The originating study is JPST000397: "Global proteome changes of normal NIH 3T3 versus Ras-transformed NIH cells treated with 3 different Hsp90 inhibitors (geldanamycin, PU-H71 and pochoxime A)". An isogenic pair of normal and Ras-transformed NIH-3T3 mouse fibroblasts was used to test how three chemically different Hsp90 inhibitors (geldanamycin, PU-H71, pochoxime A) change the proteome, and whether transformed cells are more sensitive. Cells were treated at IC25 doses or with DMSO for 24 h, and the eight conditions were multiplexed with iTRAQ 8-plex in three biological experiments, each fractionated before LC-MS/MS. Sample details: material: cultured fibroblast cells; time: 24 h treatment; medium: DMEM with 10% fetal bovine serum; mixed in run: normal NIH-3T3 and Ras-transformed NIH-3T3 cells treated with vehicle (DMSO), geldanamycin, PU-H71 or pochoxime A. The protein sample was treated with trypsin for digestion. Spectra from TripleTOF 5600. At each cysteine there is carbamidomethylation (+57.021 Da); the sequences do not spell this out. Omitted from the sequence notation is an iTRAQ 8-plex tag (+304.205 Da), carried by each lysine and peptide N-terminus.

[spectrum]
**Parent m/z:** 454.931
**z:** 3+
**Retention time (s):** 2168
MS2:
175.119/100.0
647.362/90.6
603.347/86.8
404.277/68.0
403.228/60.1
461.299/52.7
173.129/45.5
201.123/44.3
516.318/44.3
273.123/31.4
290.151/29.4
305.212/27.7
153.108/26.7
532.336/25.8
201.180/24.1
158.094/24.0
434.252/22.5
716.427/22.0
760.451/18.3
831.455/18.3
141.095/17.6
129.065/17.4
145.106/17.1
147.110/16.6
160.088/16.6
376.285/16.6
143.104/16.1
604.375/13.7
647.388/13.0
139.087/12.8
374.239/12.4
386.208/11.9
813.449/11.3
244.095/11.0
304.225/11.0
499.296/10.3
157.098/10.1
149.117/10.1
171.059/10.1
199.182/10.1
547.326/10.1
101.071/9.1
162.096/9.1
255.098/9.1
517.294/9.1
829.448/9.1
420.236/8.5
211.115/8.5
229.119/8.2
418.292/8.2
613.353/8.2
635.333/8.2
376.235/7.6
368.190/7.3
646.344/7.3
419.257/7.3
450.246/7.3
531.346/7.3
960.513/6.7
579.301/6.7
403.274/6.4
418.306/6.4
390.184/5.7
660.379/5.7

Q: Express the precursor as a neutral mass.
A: The neutral mass is 1361.771 Da, from (m/z − 1.00728) × 3.

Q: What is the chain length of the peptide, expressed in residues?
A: A total of 10 residues.

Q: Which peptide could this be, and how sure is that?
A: VGADLSLLDR
Reliability: 0.99

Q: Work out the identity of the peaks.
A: [(175.119, "y1"), (290.151, "y2"), (403.228, "y3"), (516.318, "y4"), (603.347, "y5"), (716.427, "y6"), (831.455, "y7"), (404.277, "b1"), (461.299, "b2"), (532.336, "b3"), (647.362, "b4"), (760.451, "b5"), (158.094, "y1-NH3"), (273.123, "y2-NH3"), (386.208, "y3-NH3"), (499.296, "y4-NH3"), (813.449, "y7-H2O"), (376.285, "a1"), (101.071, "int(GA-CO)"), (129.065, "int(GA)"), (173.129, "int(LS-CO)"), (201.123, "int(LS)"), (229.119, "int(DL)"), (305.212, "cleaved tag")]

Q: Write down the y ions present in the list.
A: y1, y2, y3, y4, y5, y6 and y7.

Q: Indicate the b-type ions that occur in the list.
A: b1, b2, b3, b4 and b5.

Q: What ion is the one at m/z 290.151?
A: Ion: y2. m/z: 290.151. Corresponds to the last 2 residues (DR), charge 1+.